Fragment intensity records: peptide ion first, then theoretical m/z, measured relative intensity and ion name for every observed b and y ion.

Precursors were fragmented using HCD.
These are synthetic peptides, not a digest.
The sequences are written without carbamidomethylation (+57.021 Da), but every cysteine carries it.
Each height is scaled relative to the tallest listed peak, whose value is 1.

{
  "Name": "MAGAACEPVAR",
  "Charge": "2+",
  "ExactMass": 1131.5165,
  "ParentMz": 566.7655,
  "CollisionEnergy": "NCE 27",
  "Mz": [175.119, 203.085, 246.156, 260.106, 331.143, 366.179, 401.697, 402.181, 437.216, 442.277, 465.727, 501.245, 562.211, 571.320, 691.254, 731.350, 802.388, 873.425, 930.446, 1001.483],
  "abundance": [0.05, 0.35, 0.03, 0.37, 0.20, 0.08, 0.10, 0.09, 0.04, 0.43, 0.13, 0.16, 0.01, 0.30, 0.03, 0.74, 0.92, 0.19, 1.00, 0.27],
  "assignment": ["y1", "b2", "y2", "b3", "b4", "y6(2+)", "y7(2+)", "b5", "y8(2+)", "y4", "y9(2+)", "y10(2+)", "b6", "y5", "b7", "y6", "y7", "y8", "y9", "y10"]
}

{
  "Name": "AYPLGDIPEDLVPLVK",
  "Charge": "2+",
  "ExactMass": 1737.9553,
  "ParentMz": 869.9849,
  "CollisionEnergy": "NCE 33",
  "Mz": [147.113, 235.108, 246.181, 332.160, 359.265, 445.245, 456.318, 502.266, 505.300, 555.386, 561.842, 617.293, 668.471, 704.408, 730.377, 752.935, 783.497, 834.466, 912.540, 1009.593, 1122.677, 1184.583, 1237.704, 1283.652, 1294.725, 1407.809, 1504.862],
  "abundance": [0.05, 0.10, 0.10, 0.12, 0.02, 0.02, 1.00, 0.02, 0.05, 0.05, 0.01, 0.03, 0.06, 0.01, 0.04, 0.26, 0.03, 0.02, 0.02, 0.70, 0.07, 0.01, 0.04, 0.01, 0.19, 0.04, 0.04],
  "assignment": ["y1", "b2", "y2", "b3", "y3", "b4", "y4", "b5", "y9(2+)", "y5", "y10(2+)", "b6", "y6", "y13(2+)", "b7", "y14(2+)", "y7", "y15(2+)", "y8", "y9", "y10", "b11", "y11", "b12", "y12", "y13", "y14"]
}

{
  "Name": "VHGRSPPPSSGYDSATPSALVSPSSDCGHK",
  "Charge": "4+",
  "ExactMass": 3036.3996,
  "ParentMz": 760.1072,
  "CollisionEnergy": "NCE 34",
  "Mz": [147.113, 237.135, 284.172, 317.675, 366.201, 414.727, 444.187, 450.257, 458.243, 487.703, 501.224, 501.759, 530.270, 532.918, 537.289, 605.944, 611.802, 616.251, 669.315, 703.283, 712.831, 721.341, 748.350, 798.874, 887.368, 890.916, 926.435, 974.400, 982.977, 1059.533, 1073.468, 1186.552, 1441.674, 1495.692, 1596.740],
  "abundance": [0.06, 0.32, 0.06, 0.07, 0.18, 0.05, 0.32, 0.07, 0.05, 0.15, 0.26, 0.05, 0.09, 0.07, 0.09, 0.04, 0.05, 0.07, 0.15, 0.09, 0.27, 0.10, 0.38, 0.73, 1.00, 0.11, 0.40, 0.94, 0.17, 0.09, 0.32, 0.10, 0.05, 0.04, 0.06],
  "assignment": ["y1", "b2", "y2", "b6(2+)", "b7(2+)", "b8(2+)", "y8(2+)", "b4", "b9(2+)", "y9(2+)", "y4", "b10(2+)", "b11(2+)", "b16(3+)", "b5", "y18(3+)", "b12(2+)", "y5", "b13(2+)", "y6", "b14(2+)", "y14(2+)", "b15(2+)", "b16(2+)", "y8", "b18(2+)", "b19(2+)", "y9", "b20(2+)", "b11", "y10", "y11", "y14", "b15", "b16"]
}

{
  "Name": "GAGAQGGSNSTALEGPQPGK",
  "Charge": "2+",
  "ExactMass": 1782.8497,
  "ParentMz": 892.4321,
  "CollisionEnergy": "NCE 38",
  "Mz": [129.066, 147.113, 186.087, 204.134, 257.124, 301.187, 526.298, 583.320, 712.362, 825.446, 828.403, 896.484, 997.531],
  "abundance": [0.10, 0.08, 0.28, 0.19, 0.20, 1.00, 0.08, 0.44, 0.16, 0.12, 0.16, 0.08, 0.11],
  "assignment": ["b2", "y1", "b3", "y2", "b4", "y3", "y5", "y6", "y7", "y8", "y18(2+)", "y9", "y10"]
}

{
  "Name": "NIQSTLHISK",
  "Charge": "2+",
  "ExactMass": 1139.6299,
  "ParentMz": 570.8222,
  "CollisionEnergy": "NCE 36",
  "Mz": [147.113, 228.134, 234.145, 347.229, 356.193, 457.259, 484.288, 597.372, 698.420, 785.452, 913.510],
  "abundance": [0.30, 0.50, 0.56, 0.27, 0.25, 0.03, 0.75, 0.19, 0.29, 1.00, 0.70],
  "assignment": ["y1", "b2", "y2", "y3", "b3", "y8(2+)", "y4", "y5", "y6", "y7", "y8"]
}

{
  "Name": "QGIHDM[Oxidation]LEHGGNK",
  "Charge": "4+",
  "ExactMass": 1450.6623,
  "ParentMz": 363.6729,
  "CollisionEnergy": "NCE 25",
  "Mz": [147.113, 186.087, 188.103, 218.619, 256.632, 261.156, 301.145, 318.177, 321.154, 339.487, 375.199, 377.696, 385.173, 422.868, 435.860, 441.875, 451.213, 508.727, 512.258, 577.256, 641.300, 754.384],
  "abundance": [0.21, 0.02, 0.02, 0.01, 0.38, 0.07, 0.01, 0.11, 0.14, 0.03, 0.92, 0.24, 1.00, 0.24, 0.17, 0.60, 0.12, 0.25, 0.43, 0.24, 0.12, 0.07],
  "assignment": ["y1", "b2", "y4(2+)", "b4(2+)", "y5(2+)", "y2", "y8(3+)", "y3", "y6(2+)", "y9(3+)", "y4", "y7(2+)", "y10(3+)", "y11(3+)", "b12(3+)", "y12(3+)", "y8(2+)", "y9(2+)", "y5", "y10(2+)", "y6", "y7"]
}

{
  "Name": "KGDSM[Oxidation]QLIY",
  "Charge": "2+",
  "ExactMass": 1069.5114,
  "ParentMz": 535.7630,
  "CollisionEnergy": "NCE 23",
  "Mz": [182.081, 295.165, 301.151, 332.142, 388.183, 388.684, 408.249, 445.226, 536.308, 663.277, 776.361, 889.445],
  "abundance": [0.74, 0.20, 0.01, 0.16, 0.01, 0.67, 0.01, 0.17, 0.02, 0.34, 0.98, 1.00],
  "assignment": ["y1", "y2", "b3", "b6(2+)", "b4", "b7(2+)", "y3", "b8(2+)", "y4", "b6", "b7", "b8"]
}

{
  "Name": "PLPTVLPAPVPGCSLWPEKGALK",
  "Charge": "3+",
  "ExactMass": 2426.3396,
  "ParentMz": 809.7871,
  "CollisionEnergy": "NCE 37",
  "Mz": [147.113, 211.144, 260.197, 308.197, 371.727, 388.255, 409.245, 508.313, 516.350, 621.397, 645.393, 721.877, 742.446, 789.487, 819.937, 903.982, 928.525, 1041.609, 1128.641, 1345.693, 1442.746, 1638.867],
  "abundance": [0.14, 0.38, 0.07, 0.03, 0.04, 0.20, 0.07, 0.16, 0.21, 0.21, 0.08, 0.51, 1.00, 0.13, 0.07, 0.10, 0.32, 0.06, 0.07, 0.09, 0.51, 0.05],
  "assignment": ["y1", "b2", "y2", "b3", "y7(2+)", "y4", "b4", "b5", "y5", "b6", "y6", "y13(2+)", "y7", "b8", "y15(2+)", "y17(2+)", "y8", "y9", "y10", "y12", "y13", "y15"]
}

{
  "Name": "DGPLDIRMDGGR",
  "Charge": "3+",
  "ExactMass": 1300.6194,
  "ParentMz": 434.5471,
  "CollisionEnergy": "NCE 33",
  "Mz": [173.056, 175.119, 232.140, 270.108, 289.162, 346.169, 402.711, 404.189, 460.224, 498.219, 516.766, 535.229, 565.293, 593.803],
  "abundance": [0.04, 0.08, 0.01, 0.03, 0.17, 0.04, 1.00, 0.02, 0.47, 0.01, 0.42, 0.05, 0.19, 0.04],
  "assignment": ["b2", "y1", "y2", "b3", "y3", "y6(2+)", "y7(2+)", "y4", "y8(2+)", "b5", "y9(2+)", "y5", "y10(2+)", "y11(2+)"]
}

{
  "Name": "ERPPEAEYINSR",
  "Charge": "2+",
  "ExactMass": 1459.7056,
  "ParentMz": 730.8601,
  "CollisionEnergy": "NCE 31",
  "Mz": [175.119, 262.151, 286.151, 376.194, 383.204, 405.193, 486.725, 489.278, 539.762, 543.267, 588.288, 600.288, 609.299, 643.804, 652.341, 666.339, 680.336, 781.384, 809.379, 852.421, 972.442, 981.464, 1078.516, 1085.526, 1175.569, 1199.569, 1286.601],
  "abundance": [0.12, 0.03, 0.73, 0.03, 0.01, 0.02, 0.02, 0.02, 0.08, 0.01, 0.75, 0.01, 0.09, 0.01, 0.18, 0.87, 0.02, 0.06, 0.14, 0.15, 0.08, 0.04, 0.09, 0.09, 1.00, 0.05, 0.04],
  "assignment": ["y1", "y2", "b2", "y3", "b3", "b7(2+)", "b8(2+)", "y4", "y9(2+)", "b9(2+)", "y10(2+)", "b10(2+)", "b5", "b11(2+)", "y5", "y11(2+)", "b6", "y6", "b7", "y7", "b8", "y8", "y9", "b9", "y10", "b10", "b11"]
}

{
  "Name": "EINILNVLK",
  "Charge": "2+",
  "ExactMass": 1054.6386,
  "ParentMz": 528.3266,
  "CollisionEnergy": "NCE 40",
  "Mz": [147.113, 243.134, 260.197, 357.177, 359.265, 473.308, 586.392, 699.476, 813.519],
  "abundance": [0.79, 0.35, 0.67, 0.17, 0.26, 0.49, 1.00, 0.26, 0.47],
  "assignment": ["y1", "b2", "y2", "b3", "y3", "y4", "y5", "y6", "y7"]
}

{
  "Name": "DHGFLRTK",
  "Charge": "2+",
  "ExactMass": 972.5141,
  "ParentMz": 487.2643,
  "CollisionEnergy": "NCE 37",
  "Mz": [147.113, 253.093, 310.115, 429.751, 664.414, 721.436],
  "abundance": [0.40, 0.85, 0.15, 0.18, 0.19, 1.00],
  "assignment": ["y1", "b2", "b3", "y7(2+)", "y5", "y6"]
}